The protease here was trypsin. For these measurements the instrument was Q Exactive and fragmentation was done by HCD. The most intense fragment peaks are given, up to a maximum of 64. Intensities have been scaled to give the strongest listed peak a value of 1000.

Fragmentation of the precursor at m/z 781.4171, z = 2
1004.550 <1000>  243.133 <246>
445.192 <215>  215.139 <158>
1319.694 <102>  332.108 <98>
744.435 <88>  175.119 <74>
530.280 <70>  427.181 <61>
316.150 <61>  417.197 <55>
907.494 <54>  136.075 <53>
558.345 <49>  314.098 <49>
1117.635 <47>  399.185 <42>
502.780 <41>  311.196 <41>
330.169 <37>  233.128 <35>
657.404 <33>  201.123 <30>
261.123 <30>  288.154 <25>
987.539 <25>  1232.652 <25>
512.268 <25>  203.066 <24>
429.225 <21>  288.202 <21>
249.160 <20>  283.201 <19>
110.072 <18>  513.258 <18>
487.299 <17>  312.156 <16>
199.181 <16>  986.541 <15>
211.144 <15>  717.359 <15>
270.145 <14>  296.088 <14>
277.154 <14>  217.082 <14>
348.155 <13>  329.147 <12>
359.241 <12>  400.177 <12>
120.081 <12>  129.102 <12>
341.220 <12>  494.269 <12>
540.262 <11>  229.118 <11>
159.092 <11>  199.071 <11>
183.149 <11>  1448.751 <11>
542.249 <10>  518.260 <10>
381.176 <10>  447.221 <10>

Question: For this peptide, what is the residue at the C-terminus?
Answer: It is arginine (R).

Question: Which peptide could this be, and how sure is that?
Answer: IESDIPYSVAQALR (very strong, 99%)

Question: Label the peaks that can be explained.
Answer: 1004.55 is y9 | 243.13 is b2 | 445.19 is b4 | 215.14 is a2 | 1319.69 is y12 | 332.11 is internal-ESD | 744.44 is y7 | 175.12 is y1 | 427.18 is b4-H2O | 316.15 is internal-SDI | 417.20 is a4 | 907.49 is y8 | 136.08 is Imm-Y | 314.10 is internal-ESD-H2O | 1117.64 is y10 | 502.78 is y9(2+) | 330.17 is b3 | 233.13 is internal-PY-CO | 657.40 is y6 | 201.12 is internal-DI-CO | 261.12 is internal-PY | 1232.65 is y11 | 203.07 is internal-SD | 288.20 is y2 | 487.30 is y4 | 312.16 is b3-H2O | 986.54 is y9-H2O | 211.14 is internal-IP | 217.08 is internal-ES | 348.16 is internal-PYS | 359.24 is y3 | 494.27 is y9-NH3(2+) | 540.26 is b5-H2O | 229.12 is internal-DI | 199.07 is internal-ES-H2O | 183.15 is internal-IP-CO | 518.26 is internal-PYSVA | 447.22 is internal-PYSV

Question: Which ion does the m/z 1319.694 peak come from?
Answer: The ion at m/z 1319.694 is y12, corresponding to the last 12 residues (SDIPYSVAQALR), charge 1+.

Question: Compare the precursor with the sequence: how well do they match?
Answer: Calculated m/z 781.4147 implies an error of +3.1 ppm.